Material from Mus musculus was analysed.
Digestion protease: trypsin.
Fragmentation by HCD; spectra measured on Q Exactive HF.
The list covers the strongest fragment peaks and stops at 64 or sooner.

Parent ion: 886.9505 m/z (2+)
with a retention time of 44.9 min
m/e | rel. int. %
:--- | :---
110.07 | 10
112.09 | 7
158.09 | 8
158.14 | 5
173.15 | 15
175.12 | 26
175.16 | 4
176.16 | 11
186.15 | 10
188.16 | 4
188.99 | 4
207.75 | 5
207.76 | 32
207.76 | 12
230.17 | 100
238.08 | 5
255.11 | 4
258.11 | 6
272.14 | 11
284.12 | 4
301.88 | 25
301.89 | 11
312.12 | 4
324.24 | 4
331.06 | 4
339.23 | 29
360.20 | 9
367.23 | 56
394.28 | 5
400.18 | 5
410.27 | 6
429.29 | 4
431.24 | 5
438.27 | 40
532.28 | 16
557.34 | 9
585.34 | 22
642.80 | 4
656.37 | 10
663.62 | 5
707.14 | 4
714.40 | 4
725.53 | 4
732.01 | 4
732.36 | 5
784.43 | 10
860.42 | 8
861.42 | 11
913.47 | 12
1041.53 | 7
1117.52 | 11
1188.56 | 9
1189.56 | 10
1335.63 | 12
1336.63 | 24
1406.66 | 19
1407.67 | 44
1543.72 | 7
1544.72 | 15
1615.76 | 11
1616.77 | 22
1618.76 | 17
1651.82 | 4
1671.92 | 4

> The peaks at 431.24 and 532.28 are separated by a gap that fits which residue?
The gap is 101.04, which matches threonine (T), residue mass 101.05.

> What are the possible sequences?
(+229.16)-HAFAGAEQAETAANR - confident, 99%

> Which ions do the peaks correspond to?
immonium H 110.07
immonium R-NH3 112.09
y1-NH3 158.09
y1 175.12
whole tag 230.17
internal EQ 258.11
y2-NH3 272.14
a1 339.23
y3 360.20
b1 367.23
internal AEQA 400.18
a2 410.27
y4 431.24
b2 438.27
y5 532.28
a3 557.34
b3 585.34
b4 656.37
y7 732.36
b6 784.43
y8 860.42
b7 913.47
b8 1041.53
y11 1117.52
y12 1188.56
y12+i 1189.56
y13 1335.63
y14 1406.66

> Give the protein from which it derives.
Alpha-actinin-2 (Actn2, Q9JI91), residues 254 to 268; number of other genes with the same peptide: 1.

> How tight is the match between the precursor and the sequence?
m/z calculated: 886.9475. Resulting error: +3.4 ppm.

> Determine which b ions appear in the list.
b1, b2, b3, b4, b6, b7 and b8.